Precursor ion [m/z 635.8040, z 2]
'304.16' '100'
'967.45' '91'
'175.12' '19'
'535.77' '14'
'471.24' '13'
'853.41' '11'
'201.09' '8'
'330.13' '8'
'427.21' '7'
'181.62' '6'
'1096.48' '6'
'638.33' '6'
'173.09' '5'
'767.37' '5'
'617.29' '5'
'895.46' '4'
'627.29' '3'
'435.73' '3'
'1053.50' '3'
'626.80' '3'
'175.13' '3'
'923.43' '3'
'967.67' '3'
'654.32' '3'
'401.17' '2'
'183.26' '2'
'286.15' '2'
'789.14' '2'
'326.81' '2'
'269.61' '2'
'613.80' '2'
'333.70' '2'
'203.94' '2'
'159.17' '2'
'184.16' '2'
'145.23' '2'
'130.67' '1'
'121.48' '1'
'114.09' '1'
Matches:
  AEEAPRPTDER, 99%
Modifications: none
Matched intensity: 85%
Observed mass: 1269.593 Da
Stretches of unproven order: A1-E2, P5-R6, P7-D9
Annotated peaks: y1 175.12, y2 304.16, y5 617.29, y7++ 435.73, y8++ 471.24, y9++ 535.77, b2 201.09, b3 330.13, b4 401.17, b6 654.32, b9 967.45, b10 1096.48, y2-H2O 286.15, y7-NH3 853.41, y7-NH3++ 427.21, y9-NH3 1053.50, a2 173.09, prec-H2O++ 626.80, prec-NH3++ 627.29

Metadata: The sample was taken from Arabidopsis thaliana. Experimental condition: genotype: DCS2 overexpression (YFP tag); treatment: immunoprecipitation bait DCS2 (YFP tag). The proteins were cleaved with trypsin. Note that the data were acquired on Orbitrap Fusion with HCD fragmentation.